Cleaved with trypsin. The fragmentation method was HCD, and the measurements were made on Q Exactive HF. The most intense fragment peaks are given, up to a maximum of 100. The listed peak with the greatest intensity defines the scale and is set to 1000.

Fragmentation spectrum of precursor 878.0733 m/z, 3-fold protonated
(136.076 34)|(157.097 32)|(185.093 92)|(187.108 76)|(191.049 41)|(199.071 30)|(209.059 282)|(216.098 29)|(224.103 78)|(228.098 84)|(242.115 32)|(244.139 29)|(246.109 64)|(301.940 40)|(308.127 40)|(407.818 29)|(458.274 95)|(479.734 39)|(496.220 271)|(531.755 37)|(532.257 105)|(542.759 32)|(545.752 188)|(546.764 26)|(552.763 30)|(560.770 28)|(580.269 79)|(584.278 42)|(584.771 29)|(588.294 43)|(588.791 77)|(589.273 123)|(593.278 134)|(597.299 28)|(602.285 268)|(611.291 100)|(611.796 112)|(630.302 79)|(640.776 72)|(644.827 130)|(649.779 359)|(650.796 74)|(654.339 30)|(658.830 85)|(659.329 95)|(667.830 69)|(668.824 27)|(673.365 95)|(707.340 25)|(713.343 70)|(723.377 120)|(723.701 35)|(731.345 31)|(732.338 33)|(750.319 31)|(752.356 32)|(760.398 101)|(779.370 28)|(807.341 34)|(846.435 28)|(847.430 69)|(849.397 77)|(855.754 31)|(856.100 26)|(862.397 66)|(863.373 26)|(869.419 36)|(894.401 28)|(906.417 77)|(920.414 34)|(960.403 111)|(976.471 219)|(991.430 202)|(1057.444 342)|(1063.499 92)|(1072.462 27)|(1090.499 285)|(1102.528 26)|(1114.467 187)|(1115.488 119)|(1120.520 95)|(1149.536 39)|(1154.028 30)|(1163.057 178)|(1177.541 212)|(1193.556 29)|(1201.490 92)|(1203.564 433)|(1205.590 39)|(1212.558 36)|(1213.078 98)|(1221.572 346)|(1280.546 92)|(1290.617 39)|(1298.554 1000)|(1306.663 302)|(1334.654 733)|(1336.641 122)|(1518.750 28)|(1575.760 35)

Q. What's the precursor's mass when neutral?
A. 2631.198 Da = 3 × (m/z − 1.00728).

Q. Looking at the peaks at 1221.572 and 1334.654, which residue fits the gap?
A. Here the gap is 113.082, a match for leucine or isoleucine (L/I) with its residue mass of 113.084.

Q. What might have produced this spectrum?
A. SRTLSQSSESGTLPSGPPGHTMEVSC
Reliability: 99%

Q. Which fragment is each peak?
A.
mz,ion
1298.554,y13
1334.654,b13
1203.564,b12-H2O
649.779,y13++
1221.572,b12
1057.444,y10
1306.663,a13
209.059,y2
602.285,b12-H2O++
976.471,b9
1114.467,y11
1163.057,b23++
611.796,b12++ isotope
960.403,y9
532.257,b10++
760.398,b7
611.291,b12++
673.365,b6
659.329,b13-NH3++
458.274,b4
1120.520,b11
185.093,internal PS
1063.499,b10
1280.546,y13-H2O
1201.490,y12
658.830,b13-H2O++
228.098,internal SGT-H2O
224.103,internal PSG-H2O
187.108,internal VS
640.776,y13-H2O++
847.430,b8
667.830,b13++
246.109,internal SGT
191.049,y2-H2O
308.127,y3
479.734,b9-H2O++
1212.558,b24++
1575.760,b16
242.115,internal PSG
157.097,internal PS-CO
1154.028,b23-H2O++
244.139,b2
216.098,internal SQ
779.370,b16-H2O++
1518.750,b15
560.770,b11++
1102.528,b11-H2O

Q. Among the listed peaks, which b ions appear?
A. b2, b4, b6, b7, b8, b9, b10, b11, b12, b13, b15, b16, b23 and b24.

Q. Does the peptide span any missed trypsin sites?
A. The chain stayed uncut after R2, which makes 1.

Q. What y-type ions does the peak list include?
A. y2, y3, y9, y10, y11, y12 and y13.